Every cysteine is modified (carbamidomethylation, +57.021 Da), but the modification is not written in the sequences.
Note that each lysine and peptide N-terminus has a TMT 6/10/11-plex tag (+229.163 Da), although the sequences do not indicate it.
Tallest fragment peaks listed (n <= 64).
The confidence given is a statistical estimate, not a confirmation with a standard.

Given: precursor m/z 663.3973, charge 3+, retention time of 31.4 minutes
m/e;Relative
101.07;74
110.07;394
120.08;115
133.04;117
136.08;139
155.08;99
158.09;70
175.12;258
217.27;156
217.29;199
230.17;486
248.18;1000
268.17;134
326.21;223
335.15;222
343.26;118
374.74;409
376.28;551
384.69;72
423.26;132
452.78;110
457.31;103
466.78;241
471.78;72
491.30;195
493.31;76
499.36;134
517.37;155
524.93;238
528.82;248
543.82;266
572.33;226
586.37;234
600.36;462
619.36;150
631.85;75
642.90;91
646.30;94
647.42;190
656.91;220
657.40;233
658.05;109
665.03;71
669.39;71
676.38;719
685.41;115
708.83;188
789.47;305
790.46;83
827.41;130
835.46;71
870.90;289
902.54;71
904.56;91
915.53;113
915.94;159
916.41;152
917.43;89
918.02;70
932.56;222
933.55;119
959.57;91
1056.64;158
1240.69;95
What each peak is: 376.28 (y1 +K), 491.30 (y2 +D), 619.36 (y3 +Q), 676.38 (y4 +G), 789.47 (y5 +L), 902.54 (y6 +L), 959.57 (y7 +G), 1056.64 (y8 +P), 528.82 (y8^2+), 572.33 (y9^2+ +S), 1240.69 (y10 +P), 669.39 (y11^2+ +P), 457.31 (b2 +RA), 326.21 (b4^2+ +PP), 374.74 (b5^2+ +P), 423.26 (b6^2+ +P), 932.56 (b7 +S), 466.78 (b7^2+), 543.82 (b9^2+ +PG), 600.36 (b10^2+ +L), 656.91 (b11^2+ +L), 685.41 (b12^2+ +G), 471.78 (y7-NH3^2+), 915.53 (b7-NH3), 904.56 (a7), 657.40 (precursor-H2O^3+), 155.08 (internal PG), 268.17 (internal PGL), 101.07 (imm. Q), 230.17 (tag ion)
Putative IDs:
- RAPPPPSPGLLGQDK, 0.99
PTMs: only the fixed ones; Monoisotopic mass: 1987.1620 Da; Precursor mass error: +4.0 ppm; Bond coverage: 12 of 14; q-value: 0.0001

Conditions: The origin of the sample is Rattus norvegicus. Sample conditions: material: adenohypophysis; multiplexed conditions: negative control and GnRH (gonadorelin) treated. Proteolysis was carried out with trypsin. Instrument: Q Exactive HF (fragmentation by HCD).